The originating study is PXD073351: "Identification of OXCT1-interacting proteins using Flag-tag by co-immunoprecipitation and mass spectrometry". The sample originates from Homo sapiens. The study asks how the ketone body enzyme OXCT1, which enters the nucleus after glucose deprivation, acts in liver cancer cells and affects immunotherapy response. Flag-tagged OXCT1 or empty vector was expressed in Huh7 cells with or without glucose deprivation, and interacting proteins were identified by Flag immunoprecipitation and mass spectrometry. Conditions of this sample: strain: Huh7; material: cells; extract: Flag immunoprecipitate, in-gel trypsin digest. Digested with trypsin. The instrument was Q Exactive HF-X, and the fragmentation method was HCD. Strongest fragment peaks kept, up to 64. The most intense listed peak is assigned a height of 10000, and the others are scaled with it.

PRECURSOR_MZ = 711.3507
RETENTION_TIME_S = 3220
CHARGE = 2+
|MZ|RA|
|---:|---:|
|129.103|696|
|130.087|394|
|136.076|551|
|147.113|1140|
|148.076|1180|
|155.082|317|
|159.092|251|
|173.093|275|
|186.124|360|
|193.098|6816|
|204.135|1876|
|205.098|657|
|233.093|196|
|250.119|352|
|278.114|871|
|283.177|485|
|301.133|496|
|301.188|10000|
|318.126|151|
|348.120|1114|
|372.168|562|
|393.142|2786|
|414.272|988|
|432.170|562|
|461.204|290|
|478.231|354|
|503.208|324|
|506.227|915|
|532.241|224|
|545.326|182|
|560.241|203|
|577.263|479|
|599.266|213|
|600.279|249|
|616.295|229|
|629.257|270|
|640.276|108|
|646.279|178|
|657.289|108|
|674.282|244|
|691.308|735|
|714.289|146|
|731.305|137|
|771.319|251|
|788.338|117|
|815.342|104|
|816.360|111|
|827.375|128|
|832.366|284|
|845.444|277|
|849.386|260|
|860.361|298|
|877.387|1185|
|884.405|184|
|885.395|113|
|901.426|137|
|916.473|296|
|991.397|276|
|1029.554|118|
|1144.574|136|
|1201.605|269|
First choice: [Carbamidomethyl]-YGDLANWMIPGK 85%
PTMs: carbamidomethylation on the N-terminus | Chemical formula: C65H96N16O18S | Calculated monoisotopic mass: 1420.6809 Da | Cleavages seen: 11 of 11 | Observed mass: 1420.687 Da | Residues the ladder does not order: none
Peak assignments: {"129.103": "y1-H2O+", "130.087": "y1-NH3+", "136.076": "Imm-Y", "147.113": "y1+", "155.082": "internal PG", "159.092": "Imm-W", "186.124": "y2-H2O+", "193.098": "a1+", "204.135": "y2+", "250.119": "a2+", "278.114": "b2+", "283.177": "y3-H2O+", "301.133": "internal NW", "301.188": "y3+", "318.126": "internal WM", "372.168": "internal ANW", "393.142": "b3+", "414.272": "y4+", "432.170": "internal NWM", "478.231": "a4+", "503.208": "internal ANWM", "506.227": "b4+", "577.263": "b5+", "674.282": "b6-NH3+", "691.308": "b6+", "845.444": "y7+", "849.386": "a7+", "860.361": "b7-NH3+", "877.387": "b7+", "916.473": "y8+", "991.397": "b8-NH3+", "1029.554": "y9+", "1201.605": "y11+"}